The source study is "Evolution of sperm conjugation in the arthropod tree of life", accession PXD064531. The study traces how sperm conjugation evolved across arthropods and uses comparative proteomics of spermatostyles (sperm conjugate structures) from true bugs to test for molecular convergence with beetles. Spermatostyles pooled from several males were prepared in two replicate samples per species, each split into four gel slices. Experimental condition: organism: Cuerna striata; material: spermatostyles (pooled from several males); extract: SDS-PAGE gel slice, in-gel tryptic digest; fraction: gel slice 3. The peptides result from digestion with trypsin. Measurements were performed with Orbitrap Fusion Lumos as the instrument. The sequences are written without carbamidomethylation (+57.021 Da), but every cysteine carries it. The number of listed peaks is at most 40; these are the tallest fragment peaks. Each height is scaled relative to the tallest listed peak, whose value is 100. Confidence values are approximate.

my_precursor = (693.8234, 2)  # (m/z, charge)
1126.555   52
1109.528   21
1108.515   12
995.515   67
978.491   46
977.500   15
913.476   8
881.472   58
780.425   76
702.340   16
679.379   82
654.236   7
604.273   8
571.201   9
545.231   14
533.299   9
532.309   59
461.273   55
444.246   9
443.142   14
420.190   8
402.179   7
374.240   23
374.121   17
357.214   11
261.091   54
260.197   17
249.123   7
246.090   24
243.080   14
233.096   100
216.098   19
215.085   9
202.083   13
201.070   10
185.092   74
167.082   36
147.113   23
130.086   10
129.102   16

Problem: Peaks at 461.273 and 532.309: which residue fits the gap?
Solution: The gap equals 71.036 and corresponds to alanine (A), which has a residue mass of 71.037.

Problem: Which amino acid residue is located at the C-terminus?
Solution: Residue: lysine (K).

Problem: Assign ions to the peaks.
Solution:
147.113,y1
260.197,y2
374.240,y3
461.273,y4
532.309,y5
679.379,y6
780.425,y7
881.472,y8
995.515,y9
1126.555,y10
261.091,b2
129.102,y1-H2O
130.086,y1-NH3
357.214,y3-NH3
444.246,y4-NH3
977.500,y9-H2O
978.491,y9-NH3
1109.528,y10-NH3
243.080,b2-H2O
374.121,b3-H2O
233.096,a2
202.083,internal SN
216.098,internal NT
246.090,internal MN
249.123,internal TF
420.190,internal FASN

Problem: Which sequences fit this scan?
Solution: EMMNTTFASNIK
Match probability: 99%

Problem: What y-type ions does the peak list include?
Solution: y1, y2, y3, y4, y5, y6, y7, y8, y9 and y10.

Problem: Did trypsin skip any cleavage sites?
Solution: Zero missed sites.

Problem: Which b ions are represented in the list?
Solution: b2.

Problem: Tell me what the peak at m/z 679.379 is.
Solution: mz=679.379; ion=y6; description=the last 6 residues (FASNIK), charge 1+